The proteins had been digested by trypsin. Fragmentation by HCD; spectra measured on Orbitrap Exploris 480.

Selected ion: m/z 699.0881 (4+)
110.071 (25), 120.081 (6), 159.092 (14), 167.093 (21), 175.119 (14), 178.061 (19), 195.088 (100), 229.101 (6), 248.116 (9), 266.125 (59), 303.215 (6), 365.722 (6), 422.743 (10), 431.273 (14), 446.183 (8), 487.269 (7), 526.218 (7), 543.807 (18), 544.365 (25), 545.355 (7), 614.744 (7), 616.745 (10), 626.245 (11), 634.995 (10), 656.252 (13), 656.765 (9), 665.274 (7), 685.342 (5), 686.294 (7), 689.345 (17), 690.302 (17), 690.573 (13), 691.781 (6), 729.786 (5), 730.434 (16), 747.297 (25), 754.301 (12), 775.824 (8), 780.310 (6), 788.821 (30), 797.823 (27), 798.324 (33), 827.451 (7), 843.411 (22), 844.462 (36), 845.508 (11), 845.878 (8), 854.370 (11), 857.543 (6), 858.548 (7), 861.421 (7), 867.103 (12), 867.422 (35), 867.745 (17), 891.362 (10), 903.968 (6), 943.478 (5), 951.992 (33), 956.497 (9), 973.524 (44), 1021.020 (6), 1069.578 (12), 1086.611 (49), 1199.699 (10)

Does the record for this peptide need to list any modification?
No, there is none to report.

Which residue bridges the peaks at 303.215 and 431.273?
The gap equals 128.058 and corresponds to glutamine (Q), which has a residue mass of 128.059.

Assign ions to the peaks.
y1 +R = 175.119 | y2 +K = 303.215 | y3 +Q = 431.273 | y5 +WL = 730.434 | y5 2+ = 365.722 | y6 2+ +N = 422.743 | y7 +E = 973.524 | y7 2+ = 487.269 | y8 +L = 1086.611 | y8 2+ = 543.807 | y9 +I = 1199.699 | y15 2+ = 951.992 | y15 3+ = 634.995 | y20 3+ = 843.411 | b2 +GH = 195.088 | b3 +A = 266.125 | b7 = 754.301 | b8 +H = 891.362 | b8 2+ = 446.183 | b11 2+ +PDE = 616.745 | b13 2+ +FN = 747.297 | b14 2+ +T = 797.823 | b15 2+ +I = 854.370 | y6-NH3 = 827.451 | y7-NH3 = 956.497 | y8-NH3 = 1069.578 | y15-NH3 2+ = 943.478 | b3-H2O = 248.116 | b14-H2O 2+ = 788.821 | a2 = 167.093 | int. PM = 229.101 | int. PMMEH = 626.245 | imm. H = 110.071 | imm. F = 120.081 | imm. W = 159.092 | b14 2+ isotope = 798.324

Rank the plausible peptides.
  GHAPMMEHPDEFNTILENWLQKR, probability 0.99

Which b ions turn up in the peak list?
b2, b3, b7, b8, b11, b13, b14 and b15.

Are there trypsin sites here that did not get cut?
1 found, after K22.

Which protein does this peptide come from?
Alpha/beta hydrolase fold protein (Celly_2013, F0RDS4, Cellulophaga lytica), residues 230 to 252.